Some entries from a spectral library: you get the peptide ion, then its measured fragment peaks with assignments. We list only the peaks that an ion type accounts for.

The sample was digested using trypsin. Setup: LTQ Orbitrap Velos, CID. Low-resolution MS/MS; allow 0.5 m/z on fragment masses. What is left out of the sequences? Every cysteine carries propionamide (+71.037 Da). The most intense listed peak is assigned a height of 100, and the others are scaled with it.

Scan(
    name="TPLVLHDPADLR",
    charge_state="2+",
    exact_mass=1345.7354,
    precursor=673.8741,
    x=[288.2,411.3,506.4,518.4,524.4,571.3,572.3,574.9,661.5,664.6,686.3,687.3,776.4,777.5,823.4,824.4,936.5,937.5,1035.6,1036.6,1059.5,1060.6],
    rel=[61,14,10,12,15,89,18,25,16,65,20,6,57,20,57,18,53,20,12,6,100,47],
    ann=["y2","b4","b5-H2O","y9²⁺","b5","y5","y5 M+1","y10²⁺","b6","p-H2O²⁺","y6","y6 M+1","b7","b7 M+1","y7","y7 M+1","y8","y8 M+1","y9","y9 M+1","b10","b10 M+1"]
)
Confidence in the match: almost certain

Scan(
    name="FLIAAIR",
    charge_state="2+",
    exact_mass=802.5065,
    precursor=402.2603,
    x=[175.1,233.1,261.1,272.2,288.2,342.1,359.3,374.2,375.3,393.3,430.3,431.3,445.2,516.4,543.4,544.4],
    rel=[3,29,43,4,3,4,7,16,1,7,29,3,5,2,100,6],
    ann=["y1","a2","b2","y5²⁺","y2","y3-NH3","y3","b3","b3 M+1","p-H2O²⁺","y4","y4 M+1","b4","b5","y5","y5 M+1"]
)
Confidence in the match: almost certain

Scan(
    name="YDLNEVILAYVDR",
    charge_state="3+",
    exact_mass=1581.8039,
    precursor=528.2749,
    x=[276.7,290.2,312.2,367.8,368.7,389.2,390.2,424.3,480.9,516.3,552.3,553.3,597.9,623.3,624.4,635.3,647.5,653.2,734.4,735.5,736.4,737.5,830.5,831.6,847.4,848.5,943.5,960.6,961.5,1031.6,1032.7],
    rel=[4,4,4,5,11,20,3,12,42,100,74,10,16,46,6,3,8,3,16,4,16,4,5,2,31,9,3,14,3,9,3],
    ann=["y4²⁺","y2","y5²⁺","b6²⁺","y6²⁺","y3","y3 M+1","b7²⁺","b8²⁺","b9²⁺","y4","y4 M+1","b10²⁺","y5","y5 M+1","b5","b11²⁺","y11²⁺","b6","b6 M+1","y6","y6 M+1","b7-NH3","b7-NH3 M+1","b7","b7 M+1","b8-NH3","b8","b8 M+1","b9","b9 M+1"]
)
Confidence in the match: almost certain

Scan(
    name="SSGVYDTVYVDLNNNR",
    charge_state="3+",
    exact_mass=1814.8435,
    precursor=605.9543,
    x=[403.2,422.9,487.0,500.3,504.2,517.3,518.2,536.5,593.7,630.4,743.7,745.4,746.4,791.4,809.4,810.4,821.7,844.5,972.4,973.5,1007.7,1186.5,1187.6],
    rel=[23,20,20,26,51,100,19,31,85,31,71,87,31,21,58,22,38,24,44,22,27,29,17],
    ann=["y3","y7²⁺","b9²⁺","y4-NH3","y8²⁺","y4","y4 M+1","b10²⁺","b11²⁺","y5","y12²⁺","y6","y6 M+1","b8-H2O","b8","b8 M+1","y14²⁺ or b15²⁺","y7","b9","b9 M+1","y8","b11","b11 M+1"]
)
Confidence in the match: almost certain

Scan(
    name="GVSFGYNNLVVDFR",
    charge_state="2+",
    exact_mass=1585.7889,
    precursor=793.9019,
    x=[322.1,437.2,536.3,537.3,635.3,636.4,672.5,716.0,748.5,785.0,862.5,935.4,952.5,953.6,976.5,977.5,1051.5,1052.5,1132.6,1133.6,1139.6,1140.6,1150.6,1151.6,1196.5,1197.5,1265.5,1343.8,1344.8],
    rel=[70,60,76,15,71,19,80,100,26,21,32,31,23,15,72,22,41,21,17,24,41,20,48,21,76,29,31,50,27],
    ann=["y2","y3","y4","y4 M+1","y5","y5 M+1","y11²⁺","y12²⁺","y6","p-H2O²⁺","y7","b9-NH3","b9","b9 M+1","y8","y8 M+1","b10","b10 M+1","b11-H2O","b11-NH3","y9","y9 M+1","b11","b11 M+1","y10","y10 M+1","b12","y11","y11 M+1"]
)
Confidence in the match: almost certain

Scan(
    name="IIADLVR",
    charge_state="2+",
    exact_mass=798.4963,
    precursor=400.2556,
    x=[199.1,227.1,298.2,387.3,502.3,573.4,574.3,625.4,686.5],
    rel=[23,24,2,2,5,100,5,1,3],
    ann=["a2","b2","b3","y3","y4","y5","y5 M+1","b6","y6"]
)
Confidence in the match: almost certain